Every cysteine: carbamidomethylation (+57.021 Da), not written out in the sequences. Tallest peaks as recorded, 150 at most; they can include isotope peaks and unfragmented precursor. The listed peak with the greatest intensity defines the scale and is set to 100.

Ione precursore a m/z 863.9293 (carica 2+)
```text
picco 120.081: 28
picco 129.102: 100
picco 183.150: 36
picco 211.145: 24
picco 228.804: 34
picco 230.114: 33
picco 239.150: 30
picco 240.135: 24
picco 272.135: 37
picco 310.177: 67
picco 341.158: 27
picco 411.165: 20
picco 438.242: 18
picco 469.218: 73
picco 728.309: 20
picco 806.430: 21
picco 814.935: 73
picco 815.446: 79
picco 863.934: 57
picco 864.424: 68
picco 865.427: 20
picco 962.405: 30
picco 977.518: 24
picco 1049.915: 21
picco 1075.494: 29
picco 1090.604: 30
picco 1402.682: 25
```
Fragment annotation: y2 +KY (310.177) | b2 +RD (272.135) | b8 (962.405) | b9 +L (1075.494) | b3-H3PO4 (341.158) | b4-H3PO4 (469.218) | b9-H3PO4 (977.518) | b10-H3PO4 (1090.604) | prec-H3PO4(2+) (814.935) | prec(2+) (863.934) | internal TQ (230.114)
Proposed sequence: RDS[+79.9663]QPANILLTQKY
ID confidence: 0.99
Modifications: phosphorylation on S3; Molecular formula: C72H120N21O26P; Precursor error: -0.6 ppm; Share of listed intensity explained: 46%; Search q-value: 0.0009; Source protein: AIP3 domain-containing protein (C14F11.4, B3WFT8); Protein positions: 371-384; Order not fixed by the main ion series: R1-D2, S3-I8, L10-Q12, K13-Y14

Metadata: Taxon: Caenorhabditis elegans. Proteolysis was carried out with trypsin. The instrument was Q Exactive HF, and the fragmentation method was HCD.